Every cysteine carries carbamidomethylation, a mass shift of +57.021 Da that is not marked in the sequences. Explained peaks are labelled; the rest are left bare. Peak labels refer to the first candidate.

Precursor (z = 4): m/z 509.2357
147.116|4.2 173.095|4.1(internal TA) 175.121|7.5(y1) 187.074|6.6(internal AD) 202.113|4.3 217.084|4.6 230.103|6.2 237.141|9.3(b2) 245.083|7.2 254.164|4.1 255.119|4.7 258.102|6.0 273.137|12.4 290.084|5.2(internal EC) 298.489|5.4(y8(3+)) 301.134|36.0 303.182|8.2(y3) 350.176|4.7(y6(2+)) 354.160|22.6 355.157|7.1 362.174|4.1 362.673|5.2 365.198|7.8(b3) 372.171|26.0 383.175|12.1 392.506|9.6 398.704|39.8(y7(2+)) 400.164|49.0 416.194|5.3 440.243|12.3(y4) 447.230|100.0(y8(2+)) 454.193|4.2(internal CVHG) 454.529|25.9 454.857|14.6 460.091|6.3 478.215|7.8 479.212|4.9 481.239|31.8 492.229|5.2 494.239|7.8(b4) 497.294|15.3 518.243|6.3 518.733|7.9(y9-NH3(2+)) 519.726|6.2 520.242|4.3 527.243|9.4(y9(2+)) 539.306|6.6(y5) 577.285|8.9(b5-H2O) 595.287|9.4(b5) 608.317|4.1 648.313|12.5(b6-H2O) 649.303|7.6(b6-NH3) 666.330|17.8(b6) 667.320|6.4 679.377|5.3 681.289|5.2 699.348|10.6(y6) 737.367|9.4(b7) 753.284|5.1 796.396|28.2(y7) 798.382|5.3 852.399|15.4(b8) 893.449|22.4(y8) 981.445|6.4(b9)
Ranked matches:
1. VHQETAADECPPCVHGAR (near certain)
Molecular formula: C82H128N28O29S2; Mass error: +14.4 ppm; Share of listed intensity explained: 50%; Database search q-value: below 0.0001; Protein: Collagen alpha-1(XVI) chain (COL16A1, Q07092); Residues: 307-324; Protein's organism: Homo sapiens; Order not fixed by the main ion series: V1-H2, G16-A17

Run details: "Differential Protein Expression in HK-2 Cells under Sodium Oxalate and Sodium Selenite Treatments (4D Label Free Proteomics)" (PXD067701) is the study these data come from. The sample was obtained from Homo sapiens. Conditions of this sample: strain: HK-2; material: cells; treatment: sodium oxalate. The peptides come from proteins digested with trypsin. Spectra were acquired by HCD fragmentation; the instrument was Q Exactive.